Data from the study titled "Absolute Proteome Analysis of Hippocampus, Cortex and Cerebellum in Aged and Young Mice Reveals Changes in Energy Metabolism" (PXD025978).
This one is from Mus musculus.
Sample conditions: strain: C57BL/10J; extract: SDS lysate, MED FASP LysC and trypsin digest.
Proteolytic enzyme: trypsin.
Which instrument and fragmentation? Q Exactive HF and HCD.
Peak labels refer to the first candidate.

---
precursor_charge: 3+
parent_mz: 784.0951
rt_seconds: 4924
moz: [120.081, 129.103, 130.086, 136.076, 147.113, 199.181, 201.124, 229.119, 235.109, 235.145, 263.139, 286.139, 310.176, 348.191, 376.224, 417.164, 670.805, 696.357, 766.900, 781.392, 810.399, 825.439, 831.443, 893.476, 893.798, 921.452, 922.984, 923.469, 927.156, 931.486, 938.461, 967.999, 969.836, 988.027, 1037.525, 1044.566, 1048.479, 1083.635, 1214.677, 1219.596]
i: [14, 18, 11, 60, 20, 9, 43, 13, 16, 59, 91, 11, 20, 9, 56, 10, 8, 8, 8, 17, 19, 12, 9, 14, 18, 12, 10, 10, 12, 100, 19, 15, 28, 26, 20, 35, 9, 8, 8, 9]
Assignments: 147.113 y1 +K | 310.176 y2 +Y | 696.357 y6 | 810.399 y7 +N | 938.461 y8 +Q | 1037.525 y9 +V | 931.486 y17++ | 988.027 y18++ +L | 1044.566 y19++ +L | 263.139 b2 +VY | 376.224 b3 +L | 1083.635 b10 | 1214.677 b11 +M | 129.103 y1-H2O | 130.086 y1-NH3 | 235.145 a2 | 201.124 VE-CO internal | 229.119 VE internal | 136.076 immonium Y
Assignment: VYLLPGRGQVMVVQNASVEYK
Reliability: almost certain
PTMs: none
Chemical formula: C106H172N28O30S
Mass error: +5.1 ppm
Intensity explained: 71%
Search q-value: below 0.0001
Protein match: Protein piccolo (Pclo, Q9QYX7)
Species: Mus musculus
Neutral mass: 2349.263 Da